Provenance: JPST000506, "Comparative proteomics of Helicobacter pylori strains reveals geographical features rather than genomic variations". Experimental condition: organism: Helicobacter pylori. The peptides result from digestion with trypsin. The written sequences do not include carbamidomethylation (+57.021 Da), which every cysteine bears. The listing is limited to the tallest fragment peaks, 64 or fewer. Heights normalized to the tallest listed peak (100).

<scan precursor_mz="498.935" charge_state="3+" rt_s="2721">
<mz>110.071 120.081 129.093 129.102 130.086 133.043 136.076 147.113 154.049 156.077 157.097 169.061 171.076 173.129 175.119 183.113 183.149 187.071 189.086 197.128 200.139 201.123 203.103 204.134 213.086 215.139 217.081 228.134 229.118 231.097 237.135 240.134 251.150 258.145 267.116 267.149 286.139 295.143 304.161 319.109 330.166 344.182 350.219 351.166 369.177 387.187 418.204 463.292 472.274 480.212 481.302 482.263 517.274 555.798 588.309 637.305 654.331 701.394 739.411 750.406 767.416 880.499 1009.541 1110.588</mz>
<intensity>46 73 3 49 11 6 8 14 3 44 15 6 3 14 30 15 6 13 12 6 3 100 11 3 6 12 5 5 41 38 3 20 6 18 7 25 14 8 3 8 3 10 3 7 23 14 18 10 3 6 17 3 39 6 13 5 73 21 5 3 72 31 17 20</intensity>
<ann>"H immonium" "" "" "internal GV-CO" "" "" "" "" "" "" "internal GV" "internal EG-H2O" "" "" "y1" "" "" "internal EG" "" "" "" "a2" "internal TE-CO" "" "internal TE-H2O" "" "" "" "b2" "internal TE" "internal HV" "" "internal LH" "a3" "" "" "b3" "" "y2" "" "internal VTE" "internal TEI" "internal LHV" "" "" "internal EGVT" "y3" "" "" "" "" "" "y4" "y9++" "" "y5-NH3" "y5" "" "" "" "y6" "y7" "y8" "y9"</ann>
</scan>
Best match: VEGVTEILHVNER
Assignment confidence: near certain, 99%
Alternatives: nothing close
Elemental formula: C64H107N19O22
Theoretical neutral mass: 1493.7838 Da
Intensity explained: 63%
Backbone bonds with an ion: 11 of 12
Source protein: Ribonuclease J (rnj, P56185)
Position in protein: 91-103
Species: Helicobacter pylori
Measured neutral mass: 1493.783 Da